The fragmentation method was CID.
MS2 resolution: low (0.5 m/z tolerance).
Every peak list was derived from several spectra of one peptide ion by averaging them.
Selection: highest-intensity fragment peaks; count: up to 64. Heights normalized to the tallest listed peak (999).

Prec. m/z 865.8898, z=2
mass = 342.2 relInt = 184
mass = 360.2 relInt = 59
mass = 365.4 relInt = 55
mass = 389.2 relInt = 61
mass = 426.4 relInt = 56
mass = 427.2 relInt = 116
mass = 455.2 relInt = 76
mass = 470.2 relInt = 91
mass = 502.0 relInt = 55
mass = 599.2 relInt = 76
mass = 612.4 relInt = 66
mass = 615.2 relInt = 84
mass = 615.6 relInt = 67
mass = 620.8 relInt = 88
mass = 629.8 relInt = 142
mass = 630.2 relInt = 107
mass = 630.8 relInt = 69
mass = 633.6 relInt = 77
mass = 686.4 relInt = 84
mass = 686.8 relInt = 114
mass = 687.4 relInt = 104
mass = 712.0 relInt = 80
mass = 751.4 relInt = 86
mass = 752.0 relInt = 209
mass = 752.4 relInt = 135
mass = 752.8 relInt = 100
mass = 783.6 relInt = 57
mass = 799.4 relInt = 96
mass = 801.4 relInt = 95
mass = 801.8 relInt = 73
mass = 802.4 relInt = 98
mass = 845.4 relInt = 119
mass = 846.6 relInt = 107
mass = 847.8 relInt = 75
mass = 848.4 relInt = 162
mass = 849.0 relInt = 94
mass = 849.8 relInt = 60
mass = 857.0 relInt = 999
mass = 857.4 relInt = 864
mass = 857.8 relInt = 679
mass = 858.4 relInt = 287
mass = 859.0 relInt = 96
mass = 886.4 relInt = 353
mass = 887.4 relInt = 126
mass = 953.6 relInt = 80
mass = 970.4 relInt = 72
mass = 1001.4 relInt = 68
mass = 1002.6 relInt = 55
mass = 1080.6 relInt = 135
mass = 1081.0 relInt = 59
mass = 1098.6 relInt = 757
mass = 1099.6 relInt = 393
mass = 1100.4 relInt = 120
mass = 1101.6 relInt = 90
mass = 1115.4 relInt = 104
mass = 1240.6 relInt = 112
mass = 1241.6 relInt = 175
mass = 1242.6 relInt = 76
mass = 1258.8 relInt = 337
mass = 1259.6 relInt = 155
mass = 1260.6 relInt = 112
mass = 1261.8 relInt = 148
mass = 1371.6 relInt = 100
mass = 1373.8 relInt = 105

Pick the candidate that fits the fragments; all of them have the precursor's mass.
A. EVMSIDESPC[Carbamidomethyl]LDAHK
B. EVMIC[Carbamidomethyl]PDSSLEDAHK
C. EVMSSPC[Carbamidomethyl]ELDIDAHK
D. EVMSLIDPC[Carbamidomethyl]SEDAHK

EVMIC[Carbamidomethyl]PDSSLEDAHK, candidate B.

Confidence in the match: confident, 99%
Annotation: 342.2: b3-H2O; 360.2: b3; 455.2: b4-H2O; 470.2: y4; 599.2: y5; 615.2: b5-H2O; 629.8: y11²⁺; 633.6: b5; 686.4: y12²⁺; 752.0: y13²⁺; 799.4: y7; 801.4: y14²⁺; 845.4: b7; 857.0: prec-H2O²⁺; 886.4: y8; 887.4: y8 M+1; 1080.6: y10-H2O; 1098.6: y10; 1099.6: y10 M+1; 1240.6: y11-H2O; 1241.6: y11-NH3; 1242.6: y11-NH3 M+1; 1258.8: y11; 1261.8: b11; 1371.6: y12